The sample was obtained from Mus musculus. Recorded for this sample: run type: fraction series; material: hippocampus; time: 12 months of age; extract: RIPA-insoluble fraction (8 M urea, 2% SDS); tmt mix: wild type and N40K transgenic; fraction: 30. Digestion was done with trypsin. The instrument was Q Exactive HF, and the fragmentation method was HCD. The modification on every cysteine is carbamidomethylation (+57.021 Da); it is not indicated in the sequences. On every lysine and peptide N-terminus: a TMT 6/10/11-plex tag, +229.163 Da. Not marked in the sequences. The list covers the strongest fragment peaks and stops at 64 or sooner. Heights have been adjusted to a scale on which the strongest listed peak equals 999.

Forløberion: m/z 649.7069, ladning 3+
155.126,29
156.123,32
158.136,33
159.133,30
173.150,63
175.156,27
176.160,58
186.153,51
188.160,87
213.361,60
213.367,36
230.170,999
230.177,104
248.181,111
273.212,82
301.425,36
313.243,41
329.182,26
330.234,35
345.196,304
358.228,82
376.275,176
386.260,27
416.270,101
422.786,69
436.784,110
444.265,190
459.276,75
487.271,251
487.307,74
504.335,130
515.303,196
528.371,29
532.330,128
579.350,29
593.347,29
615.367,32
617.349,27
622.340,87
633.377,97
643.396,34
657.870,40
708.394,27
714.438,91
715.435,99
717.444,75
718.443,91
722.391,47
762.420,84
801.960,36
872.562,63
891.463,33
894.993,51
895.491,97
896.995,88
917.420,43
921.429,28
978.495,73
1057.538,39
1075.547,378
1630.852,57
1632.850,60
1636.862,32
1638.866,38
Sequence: DVAKPSEEEQK (99%)
Modifications: only the fixed ones
Monoisotopic mass: 1946.0929 Da
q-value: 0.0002
Protein match: Pre-mRNA-processing factor 17 (Cdc40, Q9DC48)
Location: 204-214
Taxon: Mus musculus
Stretches of unproven order: none
Annotation:
- whole tag, 230.170
- y7, 1075.547
- b1, 345.196
- b3, 515.303
- b2, 444.265
- y1, 376.275
- y2, 504.335
- b4^2, 436.784
- a2, 416.270
- y3, 633.377
- y4, 762.420
- a3, 487.307
- y6, 978.495
- b4, 872.562
- b9^2, 722.391
- b8^2, 657.870
- y7-18, 1057.538
- y10^2, 801.960
- y5, 891.463
- y3-18, 615.367
- b7^2, 593.347
- internal-VAK, 528.371
- y8-17^2, 708.394